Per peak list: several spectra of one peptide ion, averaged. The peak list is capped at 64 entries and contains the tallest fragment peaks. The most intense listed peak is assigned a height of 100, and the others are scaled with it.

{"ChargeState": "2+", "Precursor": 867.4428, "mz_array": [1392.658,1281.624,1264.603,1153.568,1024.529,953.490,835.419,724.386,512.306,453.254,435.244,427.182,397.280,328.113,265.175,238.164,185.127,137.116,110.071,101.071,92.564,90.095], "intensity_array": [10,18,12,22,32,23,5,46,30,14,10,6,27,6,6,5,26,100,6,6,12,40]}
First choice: STK[Label:13C(6)15N(2)]QQEATQPDDVIR[Label:13C(6)15N(4)]
Certainty: almost certain
Molecular formula: C58[13C]12H118N16[15N]6O28
Explained intensity: 66%
Backbone bonds with an ion: 8 of 14
Source protein: Uncharacterized protein YncE (yncE, P76116)
Position in protein: 336-350
Species: Escherichia coli
What each peak is: 185.13: y1, 397.28: y3, 512.31: y4, 724.39: y6, 953.49: y8, 1024.53: y9, 1153.57: y10, 1281.62: y11, 453.25: b4, 835.42: y7-NH3, 1264.60: y11-NH3, 1392.66: y12-NH3, 435.24: b4-H2O, 238.16: internal TK[Label:13C(6)15N(2)], 265.18: internal K[Label:13C(6)15N(2)]Q, 328.11: internal PDD, 427.18: internal PDDV, 101.07: imm Q

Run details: Organism(s): Escherichia coli. The fragmentation method was HCD.